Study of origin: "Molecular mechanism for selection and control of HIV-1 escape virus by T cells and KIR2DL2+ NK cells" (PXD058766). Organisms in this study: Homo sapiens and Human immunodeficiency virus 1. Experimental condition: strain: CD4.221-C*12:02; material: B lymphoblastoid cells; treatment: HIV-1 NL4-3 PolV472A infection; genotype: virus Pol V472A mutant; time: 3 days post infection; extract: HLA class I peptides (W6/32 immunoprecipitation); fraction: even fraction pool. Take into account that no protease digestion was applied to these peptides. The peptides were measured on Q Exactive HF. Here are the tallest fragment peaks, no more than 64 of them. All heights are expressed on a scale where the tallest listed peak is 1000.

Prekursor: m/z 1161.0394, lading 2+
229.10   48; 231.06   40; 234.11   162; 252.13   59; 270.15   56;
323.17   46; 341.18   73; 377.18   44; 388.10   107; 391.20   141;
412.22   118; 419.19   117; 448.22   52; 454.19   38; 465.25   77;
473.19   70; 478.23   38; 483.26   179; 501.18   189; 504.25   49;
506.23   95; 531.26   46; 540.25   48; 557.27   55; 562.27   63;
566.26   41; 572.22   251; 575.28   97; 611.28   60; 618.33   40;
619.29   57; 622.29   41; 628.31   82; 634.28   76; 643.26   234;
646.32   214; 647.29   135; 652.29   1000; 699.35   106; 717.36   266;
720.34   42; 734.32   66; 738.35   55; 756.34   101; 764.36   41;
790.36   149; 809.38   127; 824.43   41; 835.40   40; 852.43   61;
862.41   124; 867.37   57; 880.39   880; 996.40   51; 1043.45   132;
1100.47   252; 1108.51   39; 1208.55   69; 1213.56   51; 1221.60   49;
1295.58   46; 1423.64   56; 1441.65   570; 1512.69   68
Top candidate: YAYPATAAAPMIGYPMPTGYSQ (99%)
Formula: C107H153N23O31S2; Precursor mass error: +4.2 ppm; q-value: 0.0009; From protein: Probable ATP-dependent RNA helicase DDX5 (DDX5, P17844); Protein positions: 593-614; Species: Homo sapiens; Neutral mass: 2320.064 Da; Order not shown by the fragments: Y1-A5, T6-A7, P10-M11, P15-M16, P17-T18, G19-Y20, S21-Q22
Interpreted peaks:
ion	m/z
y6	652.29
y8	880.39
y13	1441.65
y10	1100.47
PATAAA internal	483.26
y2	234.11
PMPTGY internal	647.29
y9	1043.45
b8	809.38
b9-H2O	862.41
PATAA internal	412.22
PTGY internal	419.19
PTGYS internal	506.23
y6-H2O	634.28
PATA internal	341.18
y14	1512.69
PMIGY internal	562.27
PAT-H2O internal	252.13
PAT internal	270.15
b7	738.35
y11	1213.56
b12	1221.60
PM internal	229.10
b7-H2O	720.34
b5	566.26
b11	1108.51
y4	454.19